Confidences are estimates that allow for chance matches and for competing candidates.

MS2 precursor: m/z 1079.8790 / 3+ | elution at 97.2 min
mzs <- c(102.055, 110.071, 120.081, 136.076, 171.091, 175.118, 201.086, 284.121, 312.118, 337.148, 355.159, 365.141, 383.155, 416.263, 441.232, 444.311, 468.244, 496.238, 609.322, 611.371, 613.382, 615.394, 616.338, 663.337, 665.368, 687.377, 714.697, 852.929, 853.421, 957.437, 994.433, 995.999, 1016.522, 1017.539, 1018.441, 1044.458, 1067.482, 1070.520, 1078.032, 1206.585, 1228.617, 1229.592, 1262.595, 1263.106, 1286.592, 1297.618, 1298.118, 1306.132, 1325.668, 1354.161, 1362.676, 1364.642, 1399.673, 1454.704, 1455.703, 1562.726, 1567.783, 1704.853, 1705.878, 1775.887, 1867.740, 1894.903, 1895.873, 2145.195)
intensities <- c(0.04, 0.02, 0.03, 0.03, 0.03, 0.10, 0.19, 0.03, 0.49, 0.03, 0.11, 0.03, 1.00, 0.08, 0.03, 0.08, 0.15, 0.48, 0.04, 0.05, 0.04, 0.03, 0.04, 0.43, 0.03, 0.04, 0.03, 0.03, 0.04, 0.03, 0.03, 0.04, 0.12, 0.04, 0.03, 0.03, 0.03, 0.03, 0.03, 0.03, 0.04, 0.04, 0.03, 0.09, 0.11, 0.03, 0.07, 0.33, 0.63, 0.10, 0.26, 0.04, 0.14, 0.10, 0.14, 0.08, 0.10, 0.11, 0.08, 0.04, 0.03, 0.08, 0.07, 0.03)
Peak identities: {"175.118": "y1", "416.263": "y4", "616.338": "y6", "687.377": "y7", "1228.617": "y12", "1325.668": "y13", "663.337": "y13²⁺", "1454.704": "y14", "1567.783": "y15", "1704.853": "y16", "852.929": "y16²⁺", "1775.887": "y17", "1306.132": "y24²⁺", "1362.676": "y25²⁺", "201.086": "b2", "1297.618": "y24-NH3²⁺", "1354.161": "y25-NH3²⁺", "312.118": "b3-H2O", "383.155": "b4-H2O", "496.238": "b5-H2O", "609.322": "b6-H2O", "1894.903": "b17-H2O", "102.055": "a1", "110.071": "Imm-H", "136.076": "Imm-Y", "1298.118": "y24-NH3²⁺ M+1", "1455.703": "y14 M+1"}
Top candidate: Q(deam)AEAILSNQEYTLAHLEPPDSLEAAEAGIR
Probability: 0.80
Next best: QAEAILSNQEYTLAHLEPPDSLEAAEAGIR picked at isotope +1 (prob. 0.05)
Deamidation and a 13C precursor both add about 1 Da.
Protein: Spectrin beta chain, erythrocytic (SPTB, P11277); Species: Homo sapiens; Neutral mass: 3236.615 Da

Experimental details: Source organism: Homo sapiens. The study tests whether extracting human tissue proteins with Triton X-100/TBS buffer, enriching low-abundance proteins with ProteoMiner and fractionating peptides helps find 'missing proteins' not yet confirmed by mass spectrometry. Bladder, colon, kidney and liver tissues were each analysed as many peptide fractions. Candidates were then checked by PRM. Sample details: material: liver tissue; method: LC-MS/MS, Q Exactive HF. The digesting enzyme was trypsin. Fragmented by HCD.